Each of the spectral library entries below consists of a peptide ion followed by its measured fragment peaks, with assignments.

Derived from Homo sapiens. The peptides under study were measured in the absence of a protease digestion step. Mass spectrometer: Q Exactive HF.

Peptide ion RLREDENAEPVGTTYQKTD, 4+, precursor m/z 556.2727
169.134 <25.8>
240.136 <31.9>
335.681 <38.7> (b5^2)
363.185 <37.6> (y3)
457.225 <45.9> (b7^2)
491.250 <25.0> (y4)
492.740 <98.5> (b8^2)
493.249 <54.0>
510.249 <22.1>
521.255 <23.0>
530.481 <24.3>
543.278 <32.4>
546.250 <23.6>
550.614 <24.5>
551.525 <32.6>
552.910 <41.4>
553.091 <27.5>
553.500 <29.0>
560.264 <23.0>
605.796 <41.1> (b10^2)
606.293 <68.3>
630.826 <39.9>
631.068 <25.1>
641.079 <24.2>
641.321 <61.5>
645.074 <64.6>
645.333 <74.9>
645.818 <29.4>
654.315 <45.3> (y5)
655.325 <100.0> (b11^2)
662.853 <36.3>
663.108 <36.5>
663.358 <43.8>
670.351 <46.5> (b5)
683.829 <58.8> (b12^2)
712.377 <39.0>
725.357 <39.5> (b13-H2O^2)
734.372 <29.6> (b13^2)
763.373 <24.4>
1752.485 <20.2>
ID confidence: 0.99